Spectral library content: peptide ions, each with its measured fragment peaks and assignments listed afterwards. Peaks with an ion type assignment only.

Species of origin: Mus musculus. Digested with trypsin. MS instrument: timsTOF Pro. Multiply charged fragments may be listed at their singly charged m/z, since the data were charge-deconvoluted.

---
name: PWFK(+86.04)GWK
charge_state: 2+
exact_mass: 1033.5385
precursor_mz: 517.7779
moz: [390.212, 604.349, 702.360, 751.415, 888.447, 937.493, 1034.545]
intensity: [1, 4, 2, 11, 1, 12, 100]
label: ["y3+", "y4+", "b5+", "y5+", "b6+", "y6+", "prec+"]
Certainty: 90%

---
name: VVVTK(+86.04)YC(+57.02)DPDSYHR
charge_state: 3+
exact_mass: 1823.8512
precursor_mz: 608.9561
moz: [298.212, 387.679, 562.270, 613.394, 774.346, 1049.410, 1051.510, 1212.473, 1426.601, 1527.653, 1608.699, 1626.720, 1725.786, 1824.855]
intensity: [1, 3, 4, 4, 7, 2, 2, 8, 11, 41, 1, 84, 16, 100]
label: ["b3+", "y6++", "y4+", "b5+", "y6+", "y8+", "b8+", "y9+", "y10+", "y11+", "y12-H2O+", "y12+", "y13+", "prec+"]
Certainty: 90%

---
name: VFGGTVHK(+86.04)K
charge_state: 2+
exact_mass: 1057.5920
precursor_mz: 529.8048
moz: [219.152, 247.145, 352.199, 361.246, 397.726, 498.306, 520.798, 597.370, 698.371, 698.408, 755.438, 794.463, 812.463, 912.490, 959.531, 1058.603]
intensity: [4, 2, 2, 4, 1, 5, 2, 3, 1, 1, 7, 2, 87, 1, 48, 100]
label: ["a2+", "b2+", "internal HK(+86.04)", "y2+", "y7-H2O++", "y3+", "prec-H2O++", "y4+", "b7+", "y5+", "y6+", "y7-H2O+", "y7+", "b8+", "y8+", "prec+"]
Certainty: 90%